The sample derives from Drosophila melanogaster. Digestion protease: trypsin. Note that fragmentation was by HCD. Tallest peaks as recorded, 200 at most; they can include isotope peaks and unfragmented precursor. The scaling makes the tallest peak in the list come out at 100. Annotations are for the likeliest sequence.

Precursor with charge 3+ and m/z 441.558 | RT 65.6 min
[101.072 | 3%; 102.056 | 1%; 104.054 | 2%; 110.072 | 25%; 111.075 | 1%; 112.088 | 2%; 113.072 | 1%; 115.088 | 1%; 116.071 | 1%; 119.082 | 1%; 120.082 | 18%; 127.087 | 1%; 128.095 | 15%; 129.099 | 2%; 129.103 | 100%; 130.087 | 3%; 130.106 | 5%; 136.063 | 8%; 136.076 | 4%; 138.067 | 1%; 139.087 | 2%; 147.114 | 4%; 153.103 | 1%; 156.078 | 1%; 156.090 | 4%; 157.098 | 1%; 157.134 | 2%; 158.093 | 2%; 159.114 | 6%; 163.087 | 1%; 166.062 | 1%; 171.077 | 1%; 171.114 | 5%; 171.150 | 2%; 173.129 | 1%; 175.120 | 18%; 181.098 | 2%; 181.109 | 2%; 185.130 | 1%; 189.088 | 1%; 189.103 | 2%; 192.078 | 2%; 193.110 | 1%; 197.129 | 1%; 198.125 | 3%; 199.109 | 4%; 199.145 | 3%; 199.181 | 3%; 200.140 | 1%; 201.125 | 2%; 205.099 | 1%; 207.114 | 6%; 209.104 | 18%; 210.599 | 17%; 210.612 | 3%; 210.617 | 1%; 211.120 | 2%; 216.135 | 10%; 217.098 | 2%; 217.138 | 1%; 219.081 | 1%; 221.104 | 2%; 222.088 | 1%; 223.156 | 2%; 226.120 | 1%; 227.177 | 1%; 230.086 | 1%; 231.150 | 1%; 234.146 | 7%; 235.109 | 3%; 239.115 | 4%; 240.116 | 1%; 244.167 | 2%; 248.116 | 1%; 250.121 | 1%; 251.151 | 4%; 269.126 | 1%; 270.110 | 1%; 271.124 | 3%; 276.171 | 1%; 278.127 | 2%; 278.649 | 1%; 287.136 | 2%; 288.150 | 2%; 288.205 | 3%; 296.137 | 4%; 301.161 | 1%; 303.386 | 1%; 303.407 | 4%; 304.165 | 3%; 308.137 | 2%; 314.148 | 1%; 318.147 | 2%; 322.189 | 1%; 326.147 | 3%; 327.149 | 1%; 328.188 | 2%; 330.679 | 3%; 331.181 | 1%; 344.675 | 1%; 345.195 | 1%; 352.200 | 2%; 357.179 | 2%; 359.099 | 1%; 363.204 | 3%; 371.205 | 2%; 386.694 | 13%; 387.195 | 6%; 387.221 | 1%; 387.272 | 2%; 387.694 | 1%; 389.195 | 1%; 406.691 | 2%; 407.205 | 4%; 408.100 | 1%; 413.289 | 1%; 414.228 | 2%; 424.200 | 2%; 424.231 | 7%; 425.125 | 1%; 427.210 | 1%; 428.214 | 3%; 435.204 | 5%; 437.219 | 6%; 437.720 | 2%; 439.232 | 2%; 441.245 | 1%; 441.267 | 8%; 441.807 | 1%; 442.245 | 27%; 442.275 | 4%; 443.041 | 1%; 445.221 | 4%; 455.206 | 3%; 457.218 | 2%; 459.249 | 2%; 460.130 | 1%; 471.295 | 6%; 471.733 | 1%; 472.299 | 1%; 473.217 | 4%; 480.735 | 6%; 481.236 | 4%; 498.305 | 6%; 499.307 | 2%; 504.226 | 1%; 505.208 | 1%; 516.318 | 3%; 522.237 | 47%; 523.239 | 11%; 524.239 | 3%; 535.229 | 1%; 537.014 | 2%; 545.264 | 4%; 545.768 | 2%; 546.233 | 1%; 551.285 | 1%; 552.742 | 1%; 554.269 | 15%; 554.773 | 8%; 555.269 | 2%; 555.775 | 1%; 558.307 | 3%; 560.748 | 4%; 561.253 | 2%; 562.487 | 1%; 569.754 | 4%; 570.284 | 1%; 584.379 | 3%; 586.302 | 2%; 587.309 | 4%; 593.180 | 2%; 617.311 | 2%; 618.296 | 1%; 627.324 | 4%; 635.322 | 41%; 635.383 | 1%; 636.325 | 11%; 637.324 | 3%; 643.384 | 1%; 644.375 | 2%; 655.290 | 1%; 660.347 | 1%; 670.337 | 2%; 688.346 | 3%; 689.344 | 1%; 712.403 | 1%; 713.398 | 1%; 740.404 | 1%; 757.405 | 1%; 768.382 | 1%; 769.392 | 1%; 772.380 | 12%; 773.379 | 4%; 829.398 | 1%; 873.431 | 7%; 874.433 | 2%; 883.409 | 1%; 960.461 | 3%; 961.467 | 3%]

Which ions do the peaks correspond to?
175.120 (y1), 304.165 (y2), 435.204 (y3), 522.237 (y4), 635.322 (y5), 772.380 (y6), 386.694 (y6++), 873.431 (y7), 437.219 (y7++), 960.461 (y8), 480.735 (y8++), 554.269 (y9++), 216.135 (b2), 363.204 (b3), 551.285 (b5), 688.346 (b6), 344.675 (b6++), 158.093 (y1-NH3), 287.136 (y2-NH3), 504.226 (y4-H2O), 505.208 (y4-NH3), 617.311 (y5-H2O), 618.296 (y5-NH3), 428.214 (y7-H2O++), 471.733 (y8-H2O++), 545.264 (y9-H2O++), 198.125 (b2-H2O), 199.109 (b2-NH3), 345.195 (b3-H2O), 670.337 (b6-H2O), 660.347 (a6), 171.077 (int. ST-H2O), 173.129 (int. LS-CO), 189.088 (int. ST), 201.125 (int. LS), 207.114 (int. FS-CO), 211.120 (int. TH-CO), 217.098 (int. FS-H2O), 219.081 (int. SM), 221.104 (int. TH-H2O), 223.156 (int. HL-CO), 235.109 (int. FS), 239.115 (int. TH), 251.151 (int. HL), 276.171 (int. KF), 308.137 (int. STH-H2O), 326.147 (int. STH), 352.200 (int. THL), 439.232 (int. STHL), 473.217 (int. FSTH), 102.056 (imm(E)), 104.054 (imm(M)), 110.072 (imm(H)), 112.088 (imm(R-NH3)), 120.082 (imm(F)), 111.075 (imm(H) M+1), 217.138 (b2 M+1), 240.116 (int. TH M+1), 327.149 (int. STH M+1), 387.195 (y6++ M+1), 387.694 (y6++ M+2), 437.720 (y7++ M+1), 481.236 (y8++ M+1), 523.239 (y4 M+1), 524.239 (y4 M+2), 545.768 (y9-H2O++ M+1), 554.773 (y9++ M+1), 555.269 (y9++ M+2), 555.775 (y9++ M+3), 636.325 (y5 M+1), 637.324 (y5 M+2), 689.344 (b6 M+1), 773.379 (y6 M+1), 874.433 (y7 M+1), 961.467 (y8 M+1)

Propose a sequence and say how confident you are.
SKFSTHLSMER
Certainty: 99%